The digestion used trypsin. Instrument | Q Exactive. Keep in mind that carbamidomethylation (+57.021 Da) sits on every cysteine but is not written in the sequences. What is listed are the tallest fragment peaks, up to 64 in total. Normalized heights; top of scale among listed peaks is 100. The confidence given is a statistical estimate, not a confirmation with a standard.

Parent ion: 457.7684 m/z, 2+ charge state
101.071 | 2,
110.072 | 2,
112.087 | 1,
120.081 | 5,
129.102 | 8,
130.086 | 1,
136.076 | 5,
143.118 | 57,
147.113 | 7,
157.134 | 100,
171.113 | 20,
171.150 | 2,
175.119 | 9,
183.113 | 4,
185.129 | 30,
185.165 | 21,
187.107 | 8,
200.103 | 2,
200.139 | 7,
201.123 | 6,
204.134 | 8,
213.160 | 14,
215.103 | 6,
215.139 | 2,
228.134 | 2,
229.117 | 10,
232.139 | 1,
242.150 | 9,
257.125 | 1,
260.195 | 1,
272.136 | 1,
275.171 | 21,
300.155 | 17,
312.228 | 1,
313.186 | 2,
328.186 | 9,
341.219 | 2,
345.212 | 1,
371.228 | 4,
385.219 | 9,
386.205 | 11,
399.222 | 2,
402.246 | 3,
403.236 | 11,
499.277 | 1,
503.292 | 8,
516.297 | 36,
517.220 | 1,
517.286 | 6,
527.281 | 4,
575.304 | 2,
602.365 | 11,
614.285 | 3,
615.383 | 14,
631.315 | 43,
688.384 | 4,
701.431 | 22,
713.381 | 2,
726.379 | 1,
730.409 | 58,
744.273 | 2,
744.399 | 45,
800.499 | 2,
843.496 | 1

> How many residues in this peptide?
A total of 9 residues.

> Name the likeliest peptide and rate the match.
* ALDVIQAGK (confidence 0.99)

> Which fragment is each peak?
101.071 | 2 imm(Q),
110.072 | 2 n/a,
112.087 | 1 n/a,
120.081 | 5 n/a,
129.102 | 8 y1-H2O,
130.086 | 1 y1-NH3,
136.076 | 5 n/a,
143.118 | 57 n/a,
147.113 | 7 y1,
157.134 | 100 a2,
171.113 | 20 n/a,
171.150 | 2 n/a,
175.119 | 9 n/a,
183.113 | 4 n/a,
185.129 | 30 b2,
185.165 | 21 internal VI-CO,
187.107 | 8 y2-NH3,
200.103 | 2 internal QA,
200.139 | 7 n/a,
201.123 | 6 internal LD-CO,
204.134 | 8 y2,
213.160 | 14 internal VI,
215.103 | 6 internal DV,
215.139 | 2 n/a,
228.134 | 2 n/a,
229.117 | 10 internal LD,
232.139 | 1 n/a,
242.150 | 9 internal IQ,
257.125 | 1 internal QAG,
260.195 | 1 n/a,
272.136 | 1 n/a,
275.171 | 21 y3,
300.155 | 17 b3,
312.228 | 1 n/a,
313.186 | 2 internal IQA,
328.186 | 9 internal LDV,
341.219 | 2 internal VIQ,
345.212 | 1 n/a,
371.228 | 4 a4,
385.219 | 9 y4-H2O,
386.205 | 11 y4-NH3,
399.222 | 2 b4,
402.246 | 3 n/a,
403.236 | 11 n/a,
499.277 | 1 n/a,
503.292 | 8 n/a,
516.297 | 36 n/a,
517.220 | 1 n/a,
517.286 | 6 n/a,
527.281 | 4 n/a,
575.304 | 2 n/a,
602.365 | 11 n/a,
614.285 | 3 n/a,
615.383 | 14 y6,
631.315 | 43 n/a,
688.384 | 4 n/a,
701.431 | 22 n/a,
713.381 | 2 y7-NH3,
726.379 | 1 n/a,
730.409 | 58 y7,
744.273 | 2 n/a,
744.399 | 45 n/a,
800.499 | 2 n/a,
843.496 | 1 y8

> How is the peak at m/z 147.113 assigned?
Assignment for m/z 147.113: y1, i.e. the last residue (K), charge 1+.

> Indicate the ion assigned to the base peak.
The signal at m/z 157.134 corresponds to a2, namely the first 2 residues (AL), charge 1+, minus CO.

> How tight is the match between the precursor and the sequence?
Computed m/z 457.7689, giving -1.1 ppm error.